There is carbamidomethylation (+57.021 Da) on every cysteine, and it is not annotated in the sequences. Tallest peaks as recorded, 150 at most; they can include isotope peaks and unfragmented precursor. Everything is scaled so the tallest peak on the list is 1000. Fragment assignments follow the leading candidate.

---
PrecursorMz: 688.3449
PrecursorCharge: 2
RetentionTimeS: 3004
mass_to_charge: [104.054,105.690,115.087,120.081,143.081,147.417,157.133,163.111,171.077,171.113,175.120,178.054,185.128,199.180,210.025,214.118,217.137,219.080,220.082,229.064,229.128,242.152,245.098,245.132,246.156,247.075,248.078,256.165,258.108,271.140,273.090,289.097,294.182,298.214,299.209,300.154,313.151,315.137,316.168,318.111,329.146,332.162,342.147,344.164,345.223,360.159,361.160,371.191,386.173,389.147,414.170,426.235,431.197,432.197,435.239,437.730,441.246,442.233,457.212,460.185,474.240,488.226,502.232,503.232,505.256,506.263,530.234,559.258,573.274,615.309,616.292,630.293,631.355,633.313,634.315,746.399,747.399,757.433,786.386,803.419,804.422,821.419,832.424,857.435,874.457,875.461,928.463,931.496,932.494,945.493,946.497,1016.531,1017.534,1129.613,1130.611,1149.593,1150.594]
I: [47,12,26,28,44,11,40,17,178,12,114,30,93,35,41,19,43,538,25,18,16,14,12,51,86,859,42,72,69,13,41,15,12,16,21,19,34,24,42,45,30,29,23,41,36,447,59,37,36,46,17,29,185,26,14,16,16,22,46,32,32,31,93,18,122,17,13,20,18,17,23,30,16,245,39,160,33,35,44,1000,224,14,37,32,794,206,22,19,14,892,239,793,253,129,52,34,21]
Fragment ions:
y1 +R 175.120
y2 +A 246.156
y3 +V 345.223
y4 +C 505.256
y5 +Q 633.313
y6 +L 746.399
y7 +G 803.419
y8 +A 874.457
y8^2 437.730
y9 +A 945.493
y10 +A 1016.531
y11 +L 1129.613
b2 +DM 247.075
b3 +L 360.159
b4 +A 431.197
b5 +A 502.232
b6 +A 573.274
b7 +G 630.293
y2-NH3 229.128
y4-NH3 488.226
y5-NH3 616.292
y7-NH3 786.386
y8-NH3 857.435
y9-NH3 928.463
b2-H2O 229.064
b3-H2O 342.147
a2 219.080
a3 332.162
a5 474.240
internal AA-CO 115.087
internal AA 143.081
internal LA-CO 157.133
internal GL 171.113
internal LA 185.128
internal AAA 214.118
internal ML-CO 217.137
internal LQ 242.152
internal ML 245.132
internal LAA 256.165
internal AAAG 271.140
internal QC 289.097
internal MLA 316.168
imm(M) 104.054
a2+i 220.082
b2+i 248.078
b3+i 361.160
b4+i 432.197
b5+i 503.232
y4+i 506.263
y5+i 634.315
y6+i 747.399
y7+i 804.422
y8+i 875.461
y9+i 946.497
y10+i 1017.534
y11+i 1130.611
Top candidate: DMLAAAGLQCVAR
Est. probability: 0.99
Formula: C56H98N18O18S2
Calculated mass: 1374.6748 Da
Bonds covered: 11 of 12

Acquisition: Proteins were proteolysed with trypsin. The mass spectrometer used was Q Exactive, with HCD as the fragmentation method.